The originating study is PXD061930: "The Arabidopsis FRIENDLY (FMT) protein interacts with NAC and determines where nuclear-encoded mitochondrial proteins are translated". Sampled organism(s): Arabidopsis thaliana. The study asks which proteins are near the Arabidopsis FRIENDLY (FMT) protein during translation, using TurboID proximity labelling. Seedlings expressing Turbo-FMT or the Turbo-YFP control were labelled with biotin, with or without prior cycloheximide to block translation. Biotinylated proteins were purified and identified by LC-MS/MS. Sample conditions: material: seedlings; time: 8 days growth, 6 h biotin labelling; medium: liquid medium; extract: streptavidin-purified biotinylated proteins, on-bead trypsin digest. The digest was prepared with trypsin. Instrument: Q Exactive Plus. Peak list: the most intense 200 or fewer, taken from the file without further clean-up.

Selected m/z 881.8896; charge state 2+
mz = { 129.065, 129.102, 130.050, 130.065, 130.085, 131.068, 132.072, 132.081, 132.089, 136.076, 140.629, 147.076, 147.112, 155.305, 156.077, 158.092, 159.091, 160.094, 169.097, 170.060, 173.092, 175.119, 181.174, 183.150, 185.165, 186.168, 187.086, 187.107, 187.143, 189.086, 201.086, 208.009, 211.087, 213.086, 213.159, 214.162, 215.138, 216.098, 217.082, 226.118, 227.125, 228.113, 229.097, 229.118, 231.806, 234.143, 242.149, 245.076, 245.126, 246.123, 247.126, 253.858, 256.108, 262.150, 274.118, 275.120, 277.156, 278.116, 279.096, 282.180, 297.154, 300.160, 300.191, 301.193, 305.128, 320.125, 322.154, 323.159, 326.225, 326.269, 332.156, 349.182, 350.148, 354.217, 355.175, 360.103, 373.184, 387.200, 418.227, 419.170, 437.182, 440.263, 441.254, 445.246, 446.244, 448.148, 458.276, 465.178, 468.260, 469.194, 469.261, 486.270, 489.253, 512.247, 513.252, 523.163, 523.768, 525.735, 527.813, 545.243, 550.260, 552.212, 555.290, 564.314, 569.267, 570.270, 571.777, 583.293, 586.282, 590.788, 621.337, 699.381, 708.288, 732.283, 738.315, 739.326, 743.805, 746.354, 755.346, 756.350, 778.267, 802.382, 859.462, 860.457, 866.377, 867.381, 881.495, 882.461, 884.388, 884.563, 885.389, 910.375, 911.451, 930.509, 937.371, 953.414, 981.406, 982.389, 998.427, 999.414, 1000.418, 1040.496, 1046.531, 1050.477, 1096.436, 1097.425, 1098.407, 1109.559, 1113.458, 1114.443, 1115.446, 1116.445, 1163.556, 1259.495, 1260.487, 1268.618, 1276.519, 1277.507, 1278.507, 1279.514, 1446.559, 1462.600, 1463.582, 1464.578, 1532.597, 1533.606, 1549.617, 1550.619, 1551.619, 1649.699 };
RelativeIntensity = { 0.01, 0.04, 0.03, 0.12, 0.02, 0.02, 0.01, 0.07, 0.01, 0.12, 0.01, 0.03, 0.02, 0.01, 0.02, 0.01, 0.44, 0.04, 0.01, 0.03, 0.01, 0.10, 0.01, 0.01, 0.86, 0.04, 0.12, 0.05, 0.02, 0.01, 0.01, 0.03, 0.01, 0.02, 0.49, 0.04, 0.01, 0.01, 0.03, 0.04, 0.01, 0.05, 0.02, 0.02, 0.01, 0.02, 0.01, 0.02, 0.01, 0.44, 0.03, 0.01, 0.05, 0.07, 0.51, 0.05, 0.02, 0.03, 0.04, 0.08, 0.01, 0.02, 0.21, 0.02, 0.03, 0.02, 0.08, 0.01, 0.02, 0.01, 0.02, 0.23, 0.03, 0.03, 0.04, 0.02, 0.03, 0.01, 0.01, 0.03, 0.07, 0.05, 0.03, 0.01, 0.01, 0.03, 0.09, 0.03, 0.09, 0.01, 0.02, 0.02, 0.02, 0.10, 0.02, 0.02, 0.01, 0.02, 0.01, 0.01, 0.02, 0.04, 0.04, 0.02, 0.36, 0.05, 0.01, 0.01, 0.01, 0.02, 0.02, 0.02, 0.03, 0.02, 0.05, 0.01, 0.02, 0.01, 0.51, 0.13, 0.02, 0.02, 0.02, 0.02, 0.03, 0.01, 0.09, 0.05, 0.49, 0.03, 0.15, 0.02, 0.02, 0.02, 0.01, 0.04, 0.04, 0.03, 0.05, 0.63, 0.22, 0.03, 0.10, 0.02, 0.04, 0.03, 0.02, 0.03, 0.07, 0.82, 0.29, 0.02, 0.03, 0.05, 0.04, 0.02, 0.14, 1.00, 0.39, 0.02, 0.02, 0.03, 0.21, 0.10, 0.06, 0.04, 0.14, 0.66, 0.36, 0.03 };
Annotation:
175.119 y1 +R
262.150 y2 +S
349.182 y3 +S
512.247 y4 +Y
569.267 y5 +G
755.346 y6 +W
884.388 y7 +E
999.414 y8 +N(deam)
1114.443 y9 +D
1277.507 y10 +Y
1463.582 y11 +W
1550.619 y12 +S
213.159 b2 +LV
300.191 b3 +S
486.270 b4 +W
158.092 y1-NH3
245.126 y2-NH3
332.156 y3-NH3
738.315 y6-NH3
866.377 y7-H2O
981.406 y8-H2O
982.389 y8-NH3
1096.436 y9-H2O
1097.425 y9-NH3
1259.495 y10-H2O
1446.559 y11-NH3
1532.597 y12-H2O
282.180 b3-H2O
468.260 b4-H2O
746.354 b6-H2O
185.165 a2
458.276 a4
169.097 VS-H2O internal
187.107 VS internal
217.082 N(deam)E-CO internal
245.076 N(deam)E internal
246.123 SW-CO internal
256.108 SW-H2O internal
274.118 SW internal
279.096 YD internal
322.154 WY-CO internal
350.148 WY internal
355.175 VSW-H2O internal
360.103 DN(deam)E internal
373.184 VSW internal
419.170 SWY-H2O internal
437.182 SWY internal
465.178 WYD internal
523.163 YDN(deam)E internal
552.212 SWYD internal
136.076 imm Y
159.091 imm W
160.094 imm W isotope
186.168 a2 isotope
214.162 b2 isotope
247.126 SW-CO internal isotope
275.120 SW internal isotope
301.193 b3 isotope
323.159 WY-CO internal isotope
469.261 b4-H2O isotope
513.252 y4 isotope
570.270 y5 isotope
756.350 y6 isotope
867.381 y7-H2O isotope
885.389 y7 isotope
1000.418 y8 isotope
1115.446 y9 isotope
1116.445 y9 2nd isotope
1278.507 y10 isotope
1279.514 y10 2nd isotope
1464.578 y11 isotope
1533.606 y12-H2O isotope
1551.619 y12 isotope
Potential peptides:
1. LVSWYDN(deam)EWGYSSR	confident, 99%
Formula: C81H107N19O26 | Theoretical neutral mass: 1761.7635 Da | Mass error: +0.7 ppm | Matched intensity: 81% | Bonds covered: 12 of 13 | Precursor neutral mass: 1761.765 Da